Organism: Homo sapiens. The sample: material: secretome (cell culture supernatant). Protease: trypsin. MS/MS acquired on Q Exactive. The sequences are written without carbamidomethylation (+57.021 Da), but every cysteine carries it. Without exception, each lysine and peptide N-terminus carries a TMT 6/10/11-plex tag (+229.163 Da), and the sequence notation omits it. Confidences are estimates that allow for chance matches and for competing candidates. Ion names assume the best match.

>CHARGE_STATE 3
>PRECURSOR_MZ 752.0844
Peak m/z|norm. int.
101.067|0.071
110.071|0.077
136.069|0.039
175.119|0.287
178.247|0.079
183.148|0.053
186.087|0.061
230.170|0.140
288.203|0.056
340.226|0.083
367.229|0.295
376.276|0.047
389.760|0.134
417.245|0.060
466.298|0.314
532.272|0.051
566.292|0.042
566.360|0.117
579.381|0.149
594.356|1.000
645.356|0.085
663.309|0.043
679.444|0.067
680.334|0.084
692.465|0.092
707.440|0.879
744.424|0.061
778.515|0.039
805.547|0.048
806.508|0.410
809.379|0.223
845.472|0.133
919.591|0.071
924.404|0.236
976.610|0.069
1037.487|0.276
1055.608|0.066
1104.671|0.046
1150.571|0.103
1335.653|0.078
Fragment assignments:
175.119 y1 +R
566.292 y4 +YLD
680.334 y5 +N
809.379 y6 +E
924.404 y7 +D
1037.487 y8 +I
1150.571 y9 +L
1335.653 y11 +GQ
367.229 b1 +H
466.298 b2 +V
594.356 b3 +Q
707.440 b4 +L
806.508 b5 +V
919.591 b6 +L
976.610 b7 +G
1104.671 b8 +Q
663.309 y5-NH3
566.360 a3
679.444 a4
778.515 a5
186.087 internal-GQ
110.071 imm(H)
230.170 whole tag
Peptide matches:
#1 HVQLVLGQLIDENYLDR	0.99
Calculated monoisotopic mass: 2253.2320 Da; Explained intensity: 79%; Species: Homo sapiens; Precursor neutral mass: 2253.231 Da